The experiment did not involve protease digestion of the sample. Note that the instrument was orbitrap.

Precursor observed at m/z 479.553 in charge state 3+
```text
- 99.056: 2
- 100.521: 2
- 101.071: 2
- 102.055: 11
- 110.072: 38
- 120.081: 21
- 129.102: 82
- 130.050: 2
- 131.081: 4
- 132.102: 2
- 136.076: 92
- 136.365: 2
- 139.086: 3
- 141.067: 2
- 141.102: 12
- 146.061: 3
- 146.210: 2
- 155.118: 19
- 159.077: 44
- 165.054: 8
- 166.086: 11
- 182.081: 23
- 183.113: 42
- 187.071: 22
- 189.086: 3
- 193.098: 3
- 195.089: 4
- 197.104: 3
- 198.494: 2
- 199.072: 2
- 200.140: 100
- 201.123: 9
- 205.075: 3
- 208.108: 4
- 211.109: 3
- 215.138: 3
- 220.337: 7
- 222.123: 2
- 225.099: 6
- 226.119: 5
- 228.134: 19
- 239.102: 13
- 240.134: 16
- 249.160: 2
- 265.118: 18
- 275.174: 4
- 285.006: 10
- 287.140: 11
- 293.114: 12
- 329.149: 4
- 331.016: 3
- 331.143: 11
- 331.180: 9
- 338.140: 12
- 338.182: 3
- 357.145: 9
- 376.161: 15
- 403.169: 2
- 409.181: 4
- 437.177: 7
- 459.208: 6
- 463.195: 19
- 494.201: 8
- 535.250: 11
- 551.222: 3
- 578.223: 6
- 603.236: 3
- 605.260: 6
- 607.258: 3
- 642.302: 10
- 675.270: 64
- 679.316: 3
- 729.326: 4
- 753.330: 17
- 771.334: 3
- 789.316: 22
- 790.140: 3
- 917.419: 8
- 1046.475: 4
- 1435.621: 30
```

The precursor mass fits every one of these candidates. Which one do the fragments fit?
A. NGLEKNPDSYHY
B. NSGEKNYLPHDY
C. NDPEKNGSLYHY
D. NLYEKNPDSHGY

D; NLYEKNPDSHGY. b and y ions with a match: 1 for A, 1 for B, 1 for C and 12 for D.

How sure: 0.99
Peak labels: 200.140: a2, 136.076: imm Y, 675.270: y6, 110.072: imm H, 182.081: y1, 789.316: y7, 228.134: b2, 463.195: y4, 265.118: YE-CO internal, 376.161: y3, 239.102: y2, 293.114: YE internal, 338.140: y6++, 535.250: YEKN internal, 102.055: imm E, 917.419: y8, 494.201: PDSHG internal, 437.177: PDSH internal, 605.260: y10++, 459.208: y8++, 225.099: SH internal, 578.223: y5, 195.089: HG internal, 197.104: SH-CO internal, 211.109: b2-NH3